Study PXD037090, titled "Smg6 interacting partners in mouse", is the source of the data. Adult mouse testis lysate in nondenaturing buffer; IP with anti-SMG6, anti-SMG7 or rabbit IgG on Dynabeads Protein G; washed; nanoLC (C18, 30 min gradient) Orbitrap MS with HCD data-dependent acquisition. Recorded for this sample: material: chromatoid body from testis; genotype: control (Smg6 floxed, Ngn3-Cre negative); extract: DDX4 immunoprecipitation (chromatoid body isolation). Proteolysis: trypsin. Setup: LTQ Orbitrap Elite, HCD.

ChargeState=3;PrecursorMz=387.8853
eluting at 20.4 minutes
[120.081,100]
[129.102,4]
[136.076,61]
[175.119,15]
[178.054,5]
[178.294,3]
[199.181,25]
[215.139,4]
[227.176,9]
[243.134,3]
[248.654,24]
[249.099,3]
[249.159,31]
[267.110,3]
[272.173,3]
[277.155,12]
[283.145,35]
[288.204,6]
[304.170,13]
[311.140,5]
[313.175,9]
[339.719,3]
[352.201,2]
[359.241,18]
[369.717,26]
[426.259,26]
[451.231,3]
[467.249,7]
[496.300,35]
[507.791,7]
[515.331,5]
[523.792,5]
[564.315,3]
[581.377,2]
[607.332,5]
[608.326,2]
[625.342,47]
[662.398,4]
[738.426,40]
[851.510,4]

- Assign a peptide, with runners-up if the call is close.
  FYLLEHAIR
Confidence: 0.99

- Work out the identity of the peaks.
  175.119 = y1 | 288.204 = y2 | 359.241 = y3 | 496.300 = y4 | 248.654 = y4(2+) | 625.342 = y5 | 313.175 = y5(2+) | 738.426 = y6 | 369.717 = y6(2+) | 851.510 = y7 | 426.259 = y7(2+) | 507.791 = y8(2+) | 311.140 = b2 | 607.332 = y5-H2O | 304.170 = y5-H2O(2+) | 283.145 = a2 | 199.181 = int. LL-CO | 215.139 = int. LE-CO | 227.176 = int. LL | 243.134 = int. LE | 249.099 = int. EH-H2O | 249.159 = int. YL-CO | 267.110 = int. EH | 277.155 = int. YL | 451.231 = int. LEHA | 120.081 = Imm-F | 136.076 = Imm-Y

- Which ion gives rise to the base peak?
  The ion at m/z 120.081 is Imm-F, corresponding to the immonium ion of phenylalanine.